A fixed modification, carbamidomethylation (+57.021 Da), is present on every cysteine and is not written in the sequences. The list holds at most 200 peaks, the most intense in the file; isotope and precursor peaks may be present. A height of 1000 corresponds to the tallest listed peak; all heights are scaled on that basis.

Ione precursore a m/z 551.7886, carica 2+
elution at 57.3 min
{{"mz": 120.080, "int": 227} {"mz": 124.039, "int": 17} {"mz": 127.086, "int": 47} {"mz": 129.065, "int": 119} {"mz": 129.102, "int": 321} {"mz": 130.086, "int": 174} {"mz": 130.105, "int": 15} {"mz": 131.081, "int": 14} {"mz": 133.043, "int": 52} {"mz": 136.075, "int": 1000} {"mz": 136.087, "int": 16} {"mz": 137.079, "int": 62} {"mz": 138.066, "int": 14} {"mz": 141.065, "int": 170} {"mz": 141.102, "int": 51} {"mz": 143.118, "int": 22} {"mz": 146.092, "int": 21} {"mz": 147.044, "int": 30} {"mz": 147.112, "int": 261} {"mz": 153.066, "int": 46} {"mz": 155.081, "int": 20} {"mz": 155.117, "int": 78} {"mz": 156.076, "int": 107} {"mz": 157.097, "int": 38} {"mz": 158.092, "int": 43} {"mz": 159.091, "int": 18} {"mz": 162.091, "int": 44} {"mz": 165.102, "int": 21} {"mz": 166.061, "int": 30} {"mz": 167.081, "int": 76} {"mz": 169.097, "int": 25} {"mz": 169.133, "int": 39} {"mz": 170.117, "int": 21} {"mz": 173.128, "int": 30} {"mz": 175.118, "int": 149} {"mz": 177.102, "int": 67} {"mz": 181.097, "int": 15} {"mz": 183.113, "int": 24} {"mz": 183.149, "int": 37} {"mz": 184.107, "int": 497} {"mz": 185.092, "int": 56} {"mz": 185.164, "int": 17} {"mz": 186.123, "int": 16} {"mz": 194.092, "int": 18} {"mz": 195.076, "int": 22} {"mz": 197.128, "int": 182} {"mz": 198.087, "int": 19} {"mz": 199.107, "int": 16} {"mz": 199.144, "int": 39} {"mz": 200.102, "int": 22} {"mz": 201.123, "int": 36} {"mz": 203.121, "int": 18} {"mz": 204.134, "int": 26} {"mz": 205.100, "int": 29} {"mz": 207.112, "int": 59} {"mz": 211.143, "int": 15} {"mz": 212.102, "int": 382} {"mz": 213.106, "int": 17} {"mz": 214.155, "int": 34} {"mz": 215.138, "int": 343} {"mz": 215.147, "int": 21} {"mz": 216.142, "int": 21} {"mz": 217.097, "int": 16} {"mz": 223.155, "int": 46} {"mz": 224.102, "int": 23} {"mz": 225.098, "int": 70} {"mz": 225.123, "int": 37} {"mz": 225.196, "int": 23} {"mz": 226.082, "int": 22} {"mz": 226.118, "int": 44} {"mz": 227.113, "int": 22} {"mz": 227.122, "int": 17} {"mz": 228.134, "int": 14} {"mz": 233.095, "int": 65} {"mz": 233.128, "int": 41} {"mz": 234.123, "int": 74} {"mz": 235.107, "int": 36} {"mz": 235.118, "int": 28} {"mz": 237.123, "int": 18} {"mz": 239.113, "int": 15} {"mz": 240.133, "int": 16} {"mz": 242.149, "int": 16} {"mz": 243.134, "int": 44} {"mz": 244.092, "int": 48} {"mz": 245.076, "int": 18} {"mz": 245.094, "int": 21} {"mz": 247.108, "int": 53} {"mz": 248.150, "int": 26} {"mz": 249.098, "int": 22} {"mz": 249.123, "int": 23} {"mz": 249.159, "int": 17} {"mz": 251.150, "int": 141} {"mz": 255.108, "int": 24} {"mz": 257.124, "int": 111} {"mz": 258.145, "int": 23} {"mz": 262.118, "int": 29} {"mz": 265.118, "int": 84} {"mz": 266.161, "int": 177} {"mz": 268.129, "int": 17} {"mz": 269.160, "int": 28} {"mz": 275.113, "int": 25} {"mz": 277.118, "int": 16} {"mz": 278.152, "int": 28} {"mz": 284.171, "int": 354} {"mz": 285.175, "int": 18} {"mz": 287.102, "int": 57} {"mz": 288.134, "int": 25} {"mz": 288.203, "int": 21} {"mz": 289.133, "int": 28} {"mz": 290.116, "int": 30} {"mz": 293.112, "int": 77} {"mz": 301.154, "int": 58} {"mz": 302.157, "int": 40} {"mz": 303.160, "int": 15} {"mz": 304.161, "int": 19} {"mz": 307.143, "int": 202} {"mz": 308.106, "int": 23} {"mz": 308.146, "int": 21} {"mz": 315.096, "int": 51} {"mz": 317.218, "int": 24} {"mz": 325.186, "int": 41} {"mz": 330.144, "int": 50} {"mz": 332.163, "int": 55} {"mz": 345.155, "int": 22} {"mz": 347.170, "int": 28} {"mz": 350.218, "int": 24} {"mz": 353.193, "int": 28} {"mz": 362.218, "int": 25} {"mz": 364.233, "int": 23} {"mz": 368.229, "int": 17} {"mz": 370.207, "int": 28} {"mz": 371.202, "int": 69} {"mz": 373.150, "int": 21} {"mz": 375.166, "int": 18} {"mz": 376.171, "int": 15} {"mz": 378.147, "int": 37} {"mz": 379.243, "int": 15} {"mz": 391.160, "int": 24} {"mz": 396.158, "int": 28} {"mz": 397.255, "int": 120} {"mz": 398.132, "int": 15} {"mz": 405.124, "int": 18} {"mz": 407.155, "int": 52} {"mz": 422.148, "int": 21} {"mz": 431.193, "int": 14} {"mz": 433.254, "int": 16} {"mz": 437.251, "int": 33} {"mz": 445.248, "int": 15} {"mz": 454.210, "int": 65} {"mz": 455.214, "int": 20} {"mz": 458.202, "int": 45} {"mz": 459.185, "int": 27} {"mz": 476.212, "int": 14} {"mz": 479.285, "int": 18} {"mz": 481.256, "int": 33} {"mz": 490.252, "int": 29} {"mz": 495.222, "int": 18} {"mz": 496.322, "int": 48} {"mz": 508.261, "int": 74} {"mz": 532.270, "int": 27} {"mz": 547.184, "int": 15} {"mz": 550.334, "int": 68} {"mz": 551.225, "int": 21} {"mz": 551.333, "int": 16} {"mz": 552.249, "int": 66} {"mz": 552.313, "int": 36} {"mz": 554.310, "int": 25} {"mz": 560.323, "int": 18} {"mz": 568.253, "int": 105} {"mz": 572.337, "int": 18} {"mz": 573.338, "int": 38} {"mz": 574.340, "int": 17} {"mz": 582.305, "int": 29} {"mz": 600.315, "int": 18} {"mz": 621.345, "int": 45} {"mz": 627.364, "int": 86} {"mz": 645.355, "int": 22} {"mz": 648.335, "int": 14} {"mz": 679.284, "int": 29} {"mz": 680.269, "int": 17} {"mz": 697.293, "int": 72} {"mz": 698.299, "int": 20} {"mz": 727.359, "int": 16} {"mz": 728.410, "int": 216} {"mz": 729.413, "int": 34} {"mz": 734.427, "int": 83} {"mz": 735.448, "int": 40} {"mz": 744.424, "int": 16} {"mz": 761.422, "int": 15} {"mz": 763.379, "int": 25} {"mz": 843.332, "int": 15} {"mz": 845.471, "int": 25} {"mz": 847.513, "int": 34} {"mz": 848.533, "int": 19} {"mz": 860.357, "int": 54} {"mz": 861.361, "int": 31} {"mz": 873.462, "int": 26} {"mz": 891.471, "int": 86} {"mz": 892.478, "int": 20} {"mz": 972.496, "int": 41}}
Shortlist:
* (+26)-NAYTMVLHK (confidence 85%)
PTMs: an acetaldehyde adduct on the N-terminus
Precursor mass error: -1.3 ppm
Source protein: Cullin-3 (CUL3, Q13618)
Location: 60-68
Organism: Homo sapiens
Order not shown by the fragments: none
Interpreted peaks:
- y1-H2O, 129.102
- y1-NH3, 130.086
- y1-H2O M+1, 130.105
- imm(Y), 136.075
- imm(Y) M+1, 137.079
- b1, 141.065
- y1, 147.112
- a2, 184.107
- b2-H2O, 194.092
- b2-NH3, 195.076
- b2, 212.102
- b2 M+1, 213.106
- y2-H2O, 266.161
- y2, 284.171
- y2 M+1, 285.175
- int. TMV, 332.163
- a3, 347.170
- int. VLH, 350.218
- b3, 375.166
- int. YTM-H2O, 378.147
- y3-H2O, 379.243
- int. YTM, 396.158
- y3, 397.255
- int. TMVL, 445.248
- b4-H2O, 458.202
- b4-NH3, 459.185
- b4, 476.212
- int. MVLH, 481.256
- int. YTMV, 495.222
- y4, 496.322
- y5, 627.364
- y6, 728.410
- y6 M+1, 729.413
- y7-H2O, 873.462
- y7, 891.471
- y7 M+1, 892.478

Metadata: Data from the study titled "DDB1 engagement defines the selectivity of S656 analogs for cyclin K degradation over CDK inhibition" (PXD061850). The sample derives from Homo sapiens. The study characterises S656, a molecular glue degrader that drives CRL4-dependent degradation of cyclin K, found in a phenotypic screen of primary acute myeloid leukemia specimens. Whole-proteome mass spectrometry compared OCI-AML5 cells treated for 5 hours with 8 µM S656 or DMSO vehicle in biological triplicate. Experimental condition: strain: OCI-AML5; material: cells. Protease used: trypsin. Measured on Q Exactive HF (HCD).